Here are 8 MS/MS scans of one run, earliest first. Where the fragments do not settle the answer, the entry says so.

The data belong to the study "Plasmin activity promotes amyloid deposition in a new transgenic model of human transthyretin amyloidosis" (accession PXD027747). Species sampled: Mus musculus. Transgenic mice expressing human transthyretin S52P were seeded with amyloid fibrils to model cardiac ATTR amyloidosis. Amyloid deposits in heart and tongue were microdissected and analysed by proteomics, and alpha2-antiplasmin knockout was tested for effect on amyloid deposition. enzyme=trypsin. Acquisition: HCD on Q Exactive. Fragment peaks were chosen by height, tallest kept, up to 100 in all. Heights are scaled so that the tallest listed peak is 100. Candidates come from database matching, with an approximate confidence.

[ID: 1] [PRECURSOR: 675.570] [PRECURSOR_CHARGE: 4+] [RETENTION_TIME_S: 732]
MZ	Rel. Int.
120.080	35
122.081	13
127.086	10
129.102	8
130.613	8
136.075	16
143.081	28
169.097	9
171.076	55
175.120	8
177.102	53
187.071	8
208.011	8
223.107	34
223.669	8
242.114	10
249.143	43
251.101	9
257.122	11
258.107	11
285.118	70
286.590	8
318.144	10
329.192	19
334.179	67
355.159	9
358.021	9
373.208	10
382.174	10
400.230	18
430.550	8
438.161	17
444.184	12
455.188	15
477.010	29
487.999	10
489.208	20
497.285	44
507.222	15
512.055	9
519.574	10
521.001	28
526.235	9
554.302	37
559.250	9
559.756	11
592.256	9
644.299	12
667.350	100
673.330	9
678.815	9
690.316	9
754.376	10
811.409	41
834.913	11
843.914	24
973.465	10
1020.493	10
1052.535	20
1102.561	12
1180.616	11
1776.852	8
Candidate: GFP(ox)GNP(ox)GPP(ox)GSP(ox)GAAGHQGAIGSP(ox)GPAGPR
Confidence in the match: long shot, 35%
Ion assignments: y(1)+ +R (175.120); y(3)+ +GP (329.192); y(4)+ +A (400.230); y(5)+ +P (497.285); y(5)++ (249.143); y(6)+ +G (554.302); y(7)+ +P(ox) (667.350); y(7)++ (334.179); y(8)+ +S (754.376); y(9)+ +G (811.409); y(12)+ +GAI (1052.535); y(13)+ +Q (1180.616); y(19)++ (843.914); b(3)+ +GFP(ox) (318.144); b(5)+ +GN (489.208); y(19)-H2O++ (834.913); a(2)+ (177.102); internal AA (143.081); internal PA (169.097); internal P(ox)G (171.076); internal P(ox)GA (242.114); internal QGA (257.122); internal P(ox)GS (258.107); internal P(ox)GN (285.118); internal PP(ox)GS (355.159); internal NP(ox)GP (382.174); internal P(ox)GNP(ox)G (455.188); F immonium (120.080)

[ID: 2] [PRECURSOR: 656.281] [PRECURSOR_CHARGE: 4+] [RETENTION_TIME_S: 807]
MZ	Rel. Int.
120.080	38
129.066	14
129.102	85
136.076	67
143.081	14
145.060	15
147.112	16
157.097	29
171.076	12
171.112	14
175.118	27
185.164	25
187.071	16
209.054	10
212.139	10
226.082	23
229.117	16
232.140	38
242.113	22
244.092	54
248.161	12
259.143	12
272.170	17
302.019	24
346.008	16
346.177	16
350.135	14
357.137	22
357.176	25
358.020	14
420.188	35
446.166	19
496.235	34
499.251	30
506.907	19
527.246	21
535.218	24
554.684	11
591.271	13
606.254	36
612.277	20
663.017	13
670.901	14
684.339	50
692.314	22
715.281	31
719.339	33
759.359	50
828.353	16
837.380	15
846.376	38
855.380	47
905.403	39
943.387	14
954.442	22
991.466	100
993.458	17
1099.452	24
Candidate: RPDGEGCIDENECQTKPGICEN(deam)GR selected as M+1
Confidence in the match: likely, 70%
Ion assignments: y(1)+ +R (175.118); y(2)+ +G (232.140); y(6)+ (692.314); y(8)+ +PG (846.376); b(6)+ (612.277); b(7)+ +C (715.281); b(8)+ +I (828.353); b(9)+ +D (943.387)

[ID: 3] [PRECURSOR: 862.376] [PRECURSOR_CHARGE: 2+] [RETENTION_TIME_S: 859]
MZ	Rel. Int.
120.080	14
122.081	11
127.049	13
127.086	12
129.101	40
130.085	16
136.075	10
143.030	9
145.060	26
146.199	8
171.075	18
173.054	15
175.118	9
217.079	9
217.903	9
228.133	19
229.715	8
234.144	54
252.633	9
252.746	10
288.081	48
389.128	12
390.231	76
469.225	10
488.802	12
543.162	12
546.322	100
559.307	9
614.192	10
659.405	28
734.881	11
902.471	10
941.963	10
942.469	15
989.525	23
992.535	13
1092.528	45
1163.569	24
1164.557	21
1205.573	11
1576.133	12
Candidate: GDN(deam)GDTACSNEIGVGVSK
Confidence in the match: very likely, 90%
Mods: deamidation on N3
Molecular formula: C67H110N20O31S
Intensity explained: 63%
Protein's organism: Mus musculus
Ion assignments: y(2)+ +SK (234.144); y(4)+ +GV (390.231); y(6)+ +GV (546.322); y(7)+ +I (659.405); y(10)+ +SNE (989.525); y(11)+ +C (1092.528); y(12)+ +A (1163.569); b(2)+ +GD (173.054); b(3)+ +N(deam) (288.081); y(1)-H2O+ (129.101); y(1)-NH3+ (130.085); b(6)-H2O+ (543.162); a(2)+ (145.060); internal DT (217.079); internal N(deam)GDT (389.128)

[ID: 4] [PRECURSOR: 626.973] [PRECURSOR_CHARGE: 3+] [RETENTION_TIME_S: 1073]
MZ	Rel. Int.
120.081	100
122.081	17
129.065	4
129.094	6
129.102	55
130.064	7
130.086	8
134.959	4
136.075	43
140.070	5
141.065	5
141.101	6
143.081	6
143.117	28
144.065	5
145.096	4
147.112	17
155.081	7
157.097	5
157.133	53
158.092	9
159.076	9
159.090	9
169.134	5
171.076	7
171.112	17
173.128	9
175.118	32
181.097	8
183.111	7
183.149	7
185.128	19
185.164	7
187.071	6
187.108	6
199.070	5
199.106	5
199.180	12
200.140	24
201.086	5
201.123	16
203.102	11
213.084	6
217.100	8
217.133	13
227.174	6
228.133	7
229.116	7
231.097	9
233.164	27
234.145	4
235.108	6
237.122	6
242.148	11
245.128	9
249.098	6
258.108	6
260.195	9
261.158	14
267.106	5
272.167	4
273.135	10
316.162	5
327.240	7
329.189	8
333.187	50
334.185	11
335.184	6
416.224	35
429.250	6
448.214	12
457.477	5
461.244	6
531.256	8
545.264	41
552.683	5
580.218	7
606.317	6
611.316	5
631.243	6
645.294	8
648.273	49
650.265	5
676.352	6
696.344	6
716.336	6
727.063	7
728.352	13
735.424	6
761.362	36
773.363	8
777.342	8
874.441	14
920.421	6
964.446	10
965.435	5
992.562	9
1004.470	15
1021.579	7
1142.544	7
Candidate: NLKQEDFELLCPDGTR selected as M+1
Confidence in the match: near certain, 99%
Mods: none
Molecular formula: C80H128N22O28S
Intensity explained: 34%
Ion assignments: y(1)+ +R (175.118); y(3)+ +GT (333.187); y(4)+ +D (448.214); y(5)+ +P (545.264); y(5)++ (273.135); y(6)+ +C (648.273); y(7)+ +L (761.362); y(8)+ +L (874.441); b(2)+ +NL (228.133); b(6)+ (728.352); b(8)+ +FE (1004.470); b(13)++ (773.363); y(1)-NH3+ (158.092); y(3)-NH3+ (316.162); y(6)-NH3+ (631.243); a(2)+ (200.140); F immonium (120.081)

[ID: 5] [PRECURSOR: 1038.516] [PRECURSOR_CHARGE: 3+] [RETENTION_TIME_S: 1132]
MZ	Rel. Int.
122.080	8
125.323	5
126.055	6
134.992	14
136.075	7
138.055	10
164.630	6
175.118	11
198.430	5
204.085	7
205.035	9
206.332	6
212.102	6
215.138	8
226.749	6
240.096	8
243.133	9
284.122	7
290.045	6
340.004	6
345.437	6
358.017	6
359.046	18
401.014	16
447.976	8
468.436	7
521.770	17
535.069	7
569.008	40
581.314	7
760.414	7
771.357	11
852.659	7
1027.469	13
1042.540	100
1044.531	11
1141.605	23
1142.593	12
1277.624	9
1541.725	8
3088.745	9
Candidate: IESSSSHVAEGQTLDLNCVVPGQAQVTWR selected as M+2
Confidence in the match: very likely, 85%
Mods: none
Molecular formula: C132H211N39O46S
Intensity explained: 42%
Protein's organism: Mus musculus
Ion assignments: y(1)+ +R (175.118); y(6)+ (760.414); y(9)+ +PGQ (1042.540); y(9)++ (521.770); y(10)+ +V (1141.605); b(2)+ +IE (243.133); b(10)+ (1027.469); b(15)+ (1541.725); b(15)++ (771.357); a(2)+ (215.138)

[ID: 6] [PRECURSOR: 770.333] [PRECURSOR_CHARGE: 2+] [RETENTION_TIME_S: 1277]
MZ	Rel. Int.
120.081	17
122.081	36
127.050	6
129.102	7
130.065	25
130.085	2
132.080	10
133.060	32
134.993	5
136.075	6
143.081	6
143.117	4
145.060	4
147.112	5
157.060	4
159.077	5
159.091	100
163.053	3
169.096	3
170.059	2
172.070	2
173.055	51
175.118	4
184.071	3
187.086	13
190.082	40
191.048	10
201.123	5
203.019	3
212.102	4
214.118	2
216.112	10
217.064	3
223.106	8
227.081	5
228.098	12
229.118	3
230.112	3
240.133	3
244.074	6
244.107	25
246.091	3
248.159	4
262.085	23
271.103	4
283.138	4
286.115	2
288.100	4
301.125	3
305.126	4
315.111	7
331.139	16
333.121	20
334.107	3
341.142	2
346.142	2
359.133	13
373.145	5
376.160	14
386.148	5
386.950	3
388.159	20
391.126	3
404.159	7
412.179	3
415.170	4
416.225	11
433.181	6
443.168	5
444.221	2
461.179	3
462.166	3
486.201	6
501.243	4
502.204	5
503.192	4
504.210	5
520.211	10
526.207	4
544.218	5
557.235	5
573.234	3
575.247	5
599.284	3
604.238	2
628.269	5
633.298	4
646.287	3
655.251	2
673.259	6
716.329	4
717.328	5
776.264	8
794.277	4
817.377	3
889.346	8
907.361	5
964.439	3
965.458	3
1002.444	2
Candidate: SCAAAGTECLISGWGN
Confidence in the match: near certain, 99%
Mods: none
Molecular formula: C63H98N18O23S2
Intensity explained: 64%
Protein's organism: Sus scrofa
Peptide ends: one end was not made by the enzyme
Ion assignments: y(1)+ +N (133.060); y(2)+ +G (190.082); y(3)+ +W (376.160); y(4)+ +G (433.181); y(5)+ +S (520.211); y(6)+ +I (633.298); b(2)+ +SC (191.048); b(3)+ +A (262.085); b(4)+ +A (333.121); b(5)+ +A (404.159); b(6)+ +G (461.179); b(9)+ +TEC (794.277); b(10)+ +L (907.361); y(2)-H2O+ (172.070); y(2)-NH3+ (173.055); y(3)-NH3+ (359.133); y(4)-H2O+ (415.170); y(5)-H2O+ (502.204); b(3)-H2O+ (244.074); b(4)-H2O+ (315.111); b(5)-H2O+ (386.148); b(6)-H2O+ (443.168); b(7)-H2O+ (544.218); b(8)-H2O+ (673.259); b(9)-H2O+ (776.264); b(10)-H2O+ (889.346); a(2)+ (163.053); a(4)+ (305.126); internal SG-H2O (127.050); internal AA (143.081); internal SG (145.060); internal GT (159.077); internal IS (201.123); internal AGT-H2O (212.102); internal AAA (214.118); internal GW-CO (216.112); internal AGT (230.112); internal GW (244.107); internal CAA (246.091); internal SGW (331.139); internal TEC (334.107); internal ECL (346.142); internal SGWG (388.159); internal GTEC (391.126); internal ISGW (444.221); W immonium (159.091)

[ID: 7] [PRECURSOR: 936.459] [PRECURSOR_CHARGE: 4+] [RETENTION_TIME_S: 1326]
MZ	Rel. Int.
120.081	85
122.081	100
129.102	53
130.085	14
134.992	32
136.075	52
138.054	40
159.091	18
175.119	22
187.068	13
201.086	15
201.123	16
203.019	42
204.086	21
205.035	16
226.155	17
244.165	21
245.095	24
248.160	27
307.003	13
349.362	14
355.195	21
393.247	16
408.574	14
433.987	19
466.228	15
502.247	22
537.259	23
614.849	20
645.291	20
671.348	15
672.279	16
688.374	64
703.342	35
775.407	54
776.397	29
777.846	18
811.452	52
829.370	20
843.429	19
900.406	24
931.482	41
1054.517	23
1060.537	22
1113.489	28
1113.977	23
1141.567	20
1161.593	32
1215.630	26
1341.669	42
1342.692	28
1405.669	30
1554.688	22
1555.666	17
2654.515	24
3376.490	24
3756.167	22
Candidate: KYEATLEKCCAEANPPACYGTVLAEFQPLVEEPK selected as M+1
Confidence in the match: toss-up, 60%
Ion assignments: y(2)+ +PK (244.165); y(4)+ +EE (502.247); y(7)+ +PLV (811.452); y(10)+ +EFQ (1215.630); b(14)+ (1554.688); b(14)++ (777.846); y(1)-H2O+ (129.102); y(1)-NH3+ (130.085); y(2)-H2O+ (226.155); y(3)-H2O+ (355.195); b(21)-H2O++ (1113.489); b(21)-NH3++ (1113.977); F immonium (120.081); Y immonium (136.075)

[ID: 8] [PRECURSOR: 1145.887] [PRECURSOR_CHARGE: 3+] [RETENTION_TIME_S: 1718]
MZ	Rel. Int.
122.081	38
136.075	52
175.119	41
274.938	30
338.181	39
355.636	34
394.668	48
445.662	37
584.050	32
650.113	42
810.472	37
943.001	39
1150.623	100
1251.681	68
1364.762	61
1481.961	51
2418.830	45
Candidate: SQSFVGEFSDLYM(ox)WDYVLTPQDILFVYR selected as M+1
Confidence in the match: toss-up, 55%
Ion assignments: y(1)+ +R (175.119); y(2)+ +Y (338.181); y(6)+ (810.472); y(9)+ +PQD (1150.623); y(10)+ +T (1251.681); y(11)+ +L (1364.762); Y immonium (136.075)